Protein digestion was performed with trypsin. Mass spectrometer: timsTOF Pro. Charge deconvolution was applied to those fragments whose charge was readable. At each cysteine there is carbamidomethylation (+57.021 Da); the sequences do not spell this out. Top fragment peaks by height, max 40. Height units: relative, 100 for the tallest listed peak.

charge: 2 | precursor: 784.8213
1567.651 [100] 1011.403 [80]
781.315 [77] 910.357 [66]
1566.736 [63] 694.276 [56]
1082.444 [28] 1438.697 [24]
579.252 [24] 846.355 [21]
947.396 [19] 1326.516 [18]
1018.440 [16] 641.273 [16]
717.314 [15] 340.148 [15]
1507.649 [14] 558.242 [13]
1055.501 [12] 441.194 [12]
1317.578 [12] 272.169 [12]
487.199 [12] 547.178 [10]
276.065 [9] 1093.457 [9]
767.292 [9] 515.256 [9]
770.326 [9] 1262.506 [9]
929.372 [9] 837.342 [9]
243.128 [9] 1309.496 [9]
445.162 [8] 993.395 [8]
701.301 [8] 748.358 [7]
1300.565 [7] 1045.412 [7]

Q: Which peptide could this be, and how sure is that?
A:
- ELDEATESN[Deamidated]EAM[Oxidation]GR - 99%

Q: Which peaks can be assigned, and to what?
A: 340.15 [b3-H2O], 487.20 [b4], 515.26 [y5-CH4SO], 558.24 [b5], 579.25 [y5], 641.27 [b6-H2O], 694.28 [y6], 717.31 [y7-CH4SO], 770.33 [b7-H2O], 781.32 [y7], 846.36 [y8-CH4SO], 910.36 [y8], 993.40 [y9-H2O], 1011.40 [y9], 1018.44 [y10-CH4SO], 1082.44 [y10], 1262.51 [y12-CH4SO], 1309.50 [y12-NH3], 1326.52 [y12]

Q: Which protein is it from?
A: Myosin-11 (Myh11, O08638), residues 1906 to 1919.